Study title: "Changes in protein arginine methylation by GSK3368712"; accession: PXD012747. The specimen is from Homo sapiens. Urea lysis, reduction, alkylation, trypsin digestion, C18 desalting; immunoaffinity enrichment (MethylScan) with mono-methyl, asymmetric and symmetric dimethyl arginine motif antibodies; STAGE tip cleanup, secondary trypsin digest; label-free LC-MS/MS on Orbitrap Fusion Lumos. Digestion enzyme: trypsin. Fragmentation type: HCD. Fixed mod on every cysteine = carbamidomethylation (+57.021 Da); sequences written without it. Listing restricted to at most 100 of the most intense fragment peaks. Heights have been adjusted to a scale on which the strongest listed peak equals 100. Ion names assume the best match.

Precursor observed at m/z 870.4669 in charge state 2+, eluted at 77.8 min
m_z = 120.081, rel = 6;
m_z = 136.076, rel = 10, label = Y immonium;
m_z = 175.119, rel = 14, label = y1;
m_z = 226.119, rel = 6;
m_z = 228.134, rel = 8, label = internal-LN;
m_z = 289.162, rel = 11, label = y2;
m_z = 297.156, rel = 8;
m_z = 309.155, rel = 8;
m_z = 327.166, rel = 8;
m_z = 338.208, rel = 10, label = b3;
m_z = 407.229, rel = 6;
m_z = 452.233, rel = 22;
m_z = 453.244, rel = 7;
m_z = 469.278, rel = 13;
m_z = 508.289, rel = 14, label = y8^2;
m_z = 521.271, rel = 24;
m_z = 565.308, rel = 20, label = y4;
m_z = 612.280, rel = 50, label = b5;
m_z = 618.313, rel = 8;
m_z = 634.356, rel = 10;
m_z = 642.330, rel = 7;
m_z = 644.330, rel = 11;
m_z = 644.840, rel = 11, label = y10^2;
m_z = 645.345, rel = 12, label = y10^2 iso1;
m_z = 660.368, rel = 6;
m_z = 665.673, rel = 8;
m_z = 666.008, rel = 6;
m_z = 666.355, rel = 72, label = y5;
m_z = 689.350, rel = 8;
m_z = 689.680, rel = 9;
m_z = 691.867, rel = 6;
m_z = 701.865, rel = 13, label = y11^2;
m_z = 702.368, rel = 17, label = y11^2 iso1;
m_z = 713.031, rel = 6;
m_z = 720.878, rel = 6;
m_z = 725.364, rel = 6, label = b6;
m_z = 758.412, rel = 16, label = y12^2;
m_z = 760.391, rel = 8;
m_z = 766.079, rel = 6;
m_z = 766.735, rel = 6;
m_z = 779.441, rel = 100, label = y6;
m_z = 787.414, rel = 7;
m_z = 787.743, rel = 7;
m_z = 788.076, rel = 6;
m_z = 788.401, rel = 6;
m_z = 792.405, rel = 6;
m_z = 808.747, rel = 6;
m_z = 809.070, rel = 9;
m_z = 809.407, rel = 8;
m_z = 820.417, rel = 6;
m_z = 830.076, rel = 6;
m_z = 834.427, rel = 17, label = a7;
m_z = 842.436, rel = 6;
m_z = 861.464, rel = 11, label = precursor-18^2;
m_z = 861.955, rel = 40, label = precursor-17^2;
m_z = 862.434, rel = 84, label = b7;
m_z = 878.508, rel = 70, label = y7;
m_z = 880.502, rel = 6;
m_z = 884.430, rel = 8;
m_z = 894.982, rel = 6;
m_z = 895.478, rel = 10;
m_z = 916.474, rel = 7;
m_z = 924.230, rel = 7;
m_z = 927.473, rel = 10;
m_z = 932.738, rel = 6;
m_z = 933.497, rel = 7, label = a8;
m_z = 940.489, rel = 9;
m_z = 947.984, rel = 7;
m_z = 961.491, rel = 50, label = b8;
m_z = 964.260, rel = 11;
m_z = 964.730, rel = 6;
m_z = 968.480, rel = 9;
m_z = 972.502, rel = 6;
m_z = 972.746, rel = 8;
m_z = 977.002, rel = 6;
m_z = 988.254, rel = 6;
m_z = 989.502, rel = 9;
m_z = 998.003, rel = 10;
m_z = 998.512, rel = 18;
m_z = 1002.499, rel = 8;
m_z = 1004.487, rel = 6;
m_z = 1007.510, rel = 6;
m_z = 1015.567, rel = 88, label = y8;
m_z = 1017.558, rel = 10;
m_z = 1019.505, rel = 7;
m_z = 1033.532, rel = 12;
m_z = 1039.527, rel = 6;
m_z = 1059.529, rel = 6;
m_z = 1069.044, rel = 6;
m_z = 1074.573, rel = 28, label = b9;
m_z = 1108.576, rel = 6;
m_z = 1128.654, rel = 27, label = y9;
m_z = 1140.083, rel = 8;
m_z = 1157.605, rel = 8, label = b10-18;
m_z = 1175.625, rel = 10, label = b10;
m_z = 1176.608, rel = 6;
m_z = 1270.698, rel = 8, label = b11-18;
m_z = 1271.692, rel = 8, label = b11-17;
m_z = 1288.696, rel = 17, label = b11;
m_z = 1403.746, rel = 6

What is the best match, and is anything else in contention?
1. (-17.03)-QLLNCLHVITLYNR (confidence 99%)